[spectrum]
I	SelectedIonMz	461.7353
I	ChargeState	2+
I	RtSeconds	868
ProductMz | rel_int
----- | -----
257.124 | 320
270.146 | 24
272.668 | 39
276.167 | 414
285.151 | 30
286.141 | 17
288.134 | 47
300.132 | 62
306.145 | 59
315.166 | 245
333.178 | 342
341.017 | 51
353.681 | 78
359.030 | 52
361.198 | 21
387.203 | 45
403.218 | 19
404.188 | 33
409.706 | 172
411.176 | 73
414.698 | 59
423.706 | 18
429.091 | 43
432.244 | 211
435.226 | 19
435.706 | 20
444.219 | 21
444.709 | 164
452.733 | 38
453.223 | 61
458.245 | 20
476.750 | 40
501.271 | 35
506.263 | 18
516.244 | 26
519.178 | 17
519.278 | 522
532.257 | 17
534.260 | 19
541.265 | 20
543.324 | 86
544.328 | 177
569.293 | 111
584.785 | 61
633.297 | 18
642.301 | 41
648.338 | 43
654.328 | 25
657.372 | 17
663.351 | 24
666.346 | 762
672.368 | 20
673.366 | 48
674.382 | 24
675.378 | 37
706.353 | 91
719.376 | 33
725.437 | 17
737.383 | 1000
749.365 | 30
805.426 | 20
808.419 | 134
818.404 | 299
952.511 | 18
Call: NAAFSVEGK
Confidence in the match: 99%
Modifications: none
Formula: C40H63N11O14
Theoretical neutral mass: 921.4556 Da
Cleavages seen: 6 of 8
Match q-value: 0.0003
Protein: Biotin/lipoic acid binding domain protein (MXAN_1110, Q1DDA3)
Species: Myxococcus xanthus
Cleavage: one end was not made by the enzyme
Annotated peaks:
257.124 b3
286.141 internal VEG
288.134 internal AFS-H2O
306.145 internal AFS
315.166 y3-H2O
333.178 y3
432.244 y4
452.733 p-H2O²⁺
453.223 p-NH3²⁺
501.271 y5-H2O
519.278 y5
648.338 y6-H2O
666.346 y6
719.376 y7-H2O
737.383 y7
808.419 y8

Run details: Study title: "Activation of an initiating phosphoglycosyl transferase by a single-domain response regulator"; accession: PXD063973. Taxon: Myxococcus xanthus DK 1622. Sample details: strain: DK1622 background; material: cells. Cleaved with trypsin. MS instrument: Orbitrap Exploris 480 | fragmentation: HCD.